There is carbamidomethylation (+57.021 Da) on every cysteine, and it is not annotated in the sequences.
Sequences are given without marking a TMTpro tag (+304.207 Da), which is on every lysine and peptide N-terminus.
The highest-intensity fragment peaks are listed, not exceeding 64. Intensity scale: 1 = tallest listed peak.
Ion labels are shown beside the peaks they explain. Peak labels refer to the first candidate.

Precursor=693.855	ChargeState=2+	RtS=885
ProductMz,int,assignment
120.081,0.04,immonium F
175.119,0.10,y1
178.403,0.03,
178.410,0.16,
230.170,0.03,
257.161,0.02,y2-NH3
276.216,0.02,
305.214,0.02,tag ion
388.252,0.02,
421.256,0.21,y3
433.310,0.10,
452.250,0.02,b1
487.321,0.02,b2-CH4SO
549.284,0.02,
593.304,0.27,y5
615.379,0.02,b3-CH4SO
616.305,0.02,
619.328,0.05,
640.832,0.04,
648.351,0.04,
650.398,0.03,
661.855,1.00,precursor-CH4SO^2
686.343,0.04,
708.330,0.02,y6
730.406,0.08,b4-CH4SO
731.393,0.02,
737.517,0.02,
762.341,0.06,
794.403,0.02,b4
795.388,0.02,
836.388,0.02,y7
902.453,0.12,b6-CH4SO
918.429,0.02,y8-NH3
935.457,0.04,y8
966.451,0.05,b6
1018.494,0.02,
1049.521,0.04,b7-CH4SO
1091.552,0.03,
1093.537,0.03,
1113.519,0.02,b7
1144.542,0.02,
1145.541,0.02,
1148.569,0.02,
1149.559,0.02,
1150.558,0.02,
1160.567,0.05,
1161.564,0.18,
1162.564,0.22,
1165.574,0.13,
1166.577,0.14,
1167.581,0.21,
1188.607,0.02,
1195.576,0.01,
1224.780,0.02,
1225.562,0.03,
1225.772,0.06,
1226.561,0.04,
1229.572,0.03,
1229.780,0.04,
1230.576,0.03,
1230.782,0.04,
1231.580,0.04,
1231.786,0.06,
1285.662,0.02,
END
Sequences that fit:
- M[Oxidation]VQDGDFVR (prob. 99%)
Modifications: oxidation on M1
Elemental formula: C53[13C]7H96N14[15N]2O19S
Calculated mass: 1385.6934 Da
Protein match: Peptidyl-prolyl cis-trans isomerase FKBP10 (FKBP10, Q96AY3)
Observed mass: 1385.695 Da
Order not fixed by the main ion series: G5-D6

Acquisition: The sample was taken from Homo sapiens. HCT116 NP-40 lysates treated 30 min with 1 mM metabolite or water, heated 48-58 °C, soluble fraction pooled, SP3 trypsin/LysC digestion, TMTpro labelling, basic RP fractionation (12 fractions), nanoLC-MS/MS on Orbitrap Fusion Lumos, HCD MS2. Sample conditions: strain: HCT116; material: cell lysate; extract: soluble fraction after 48-58 °C heat gradient; multiplexed treatments: water control, O-acetyl-ADP-ribose, ADP-ribose, nicotinamide, NAD, AMP (1 mM each). The protease used was trypsin. MS/MS on Orbitrap Fusion Lumos, fragmentation by HCD.